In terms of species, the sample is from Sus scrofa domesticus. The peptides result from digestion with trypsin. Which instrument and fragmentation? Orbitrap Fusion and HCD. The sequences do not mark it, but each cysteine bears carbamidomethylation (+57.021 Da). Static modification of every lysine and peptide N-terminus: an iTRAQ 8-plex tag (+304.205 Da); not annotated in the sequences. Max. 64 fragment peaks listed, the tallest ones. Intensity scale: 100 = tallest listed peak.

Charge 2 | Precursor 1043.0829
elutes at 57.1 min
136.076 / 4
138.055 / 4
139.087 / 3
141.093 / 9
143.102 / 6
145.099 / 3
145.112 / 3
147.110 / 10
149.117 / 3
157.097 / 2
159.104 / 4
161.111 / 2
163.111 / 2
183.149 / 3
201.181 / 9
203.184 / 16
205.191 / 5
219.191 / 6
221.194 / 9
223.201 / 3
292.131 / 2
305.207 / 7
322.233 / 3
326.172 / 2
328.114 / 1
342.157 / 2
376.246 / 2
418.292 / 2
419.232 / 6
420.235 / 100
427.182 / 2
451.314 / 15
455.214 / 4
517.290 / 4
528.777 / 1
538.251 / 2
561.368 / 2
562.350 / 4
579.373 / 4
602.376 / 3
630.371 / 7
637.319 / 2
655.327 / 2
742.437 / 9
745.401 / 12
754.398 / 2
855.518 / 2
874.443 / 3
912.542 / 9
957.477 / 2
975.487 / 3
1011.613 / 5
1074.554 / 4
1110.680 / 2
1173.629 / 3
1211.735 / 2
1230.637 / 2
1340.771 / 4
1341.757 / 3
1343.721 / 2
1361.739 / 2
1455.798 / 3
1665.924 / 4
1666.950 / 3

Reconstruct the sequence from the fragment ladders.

With a charge of 2+, the precursor at m/z 1043.0829 amounts to 2084.151 Da as a neutral molecule.

y series read C-terminus first; origin at water plus a proton (19.018):
y1 451.314: +432.296 = K(+304.21)
y2 579.373: +128.059 = Q
y3 742.437: +163.064 = Y
y4 855.518: +113.081 = L/I
y5 912.542: +57.024 = G
y6 1011.613: +99.071 = V
y7 1110.680: +99.067 = V
y8 1211.735: +101.055 = T
y9 1340.771: +129.036 = E
y10 1455.798: +115.027 = a mass that would fit D
y12 1665.924: +210.126 = possibly L/I + P (order not shown)
From the final y ion to the full peptide (MH+): 419.23 = D with the terminal +304.21

From a start of one proton (1.007), the b ions read from the N-terminal end:
b1 420.235: +419.228 = D with the terminal +304.21
b2 517.290: +97.055 = P
b3 630.371: +113.081 = L/I
b4 745.401: +115.030 = a mass that would fit D
b5 874.443: +129.042 = E
b6 975.487: +101.044 = T
b7 1074.554: +99.067 = V
b8 1173.629: +99.075 = V
b9 1230.637: +57.008 = G
b10 1343.721: +113.084 = L/I
Whole peptide (MH+, less water) minus the last b ion: 723.43 = a gap (residues unknown)

Combined: DPL[115.030 Da]ETVVGLYQK. These steps give only the mass of each gap. Read L as L or I.

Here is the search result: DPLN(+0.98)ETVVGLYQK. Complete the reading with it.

Gap 115.030 -> N(+0.98) (115.027)
Its calculated mass is 2084.161 Da, and the precursor gives 2084.151.

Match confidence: confident
Peak annotations:
  420.235 b1
  451.314 y1
  745.401 b4
  742.437 y3
  912.542 y5
  630.371 b3
  1011.613 y6
  579.373 y2
  455.214 internal-PLN(+0.98)E
  1340.771 y9
  562.350 y2-NH3
  136.076 immonium Y
  1074.554 b7
  1665.924 y12
  517.290 b2
  874.443 b5
  1455.798 y10
  602.376 a3
  975.487 b6
  1173.629 b8
  157.097 internal-VG
  855.518 y4
  957.477 b6-H2O
  1230.637 b9
  1211.735 y8
  1110.680 y7
  326.172 internal-PLN(+0.98)
  561.368 y2-H2O
  1343.721 b10
  655.327 internal-PLN(+0.98)ETV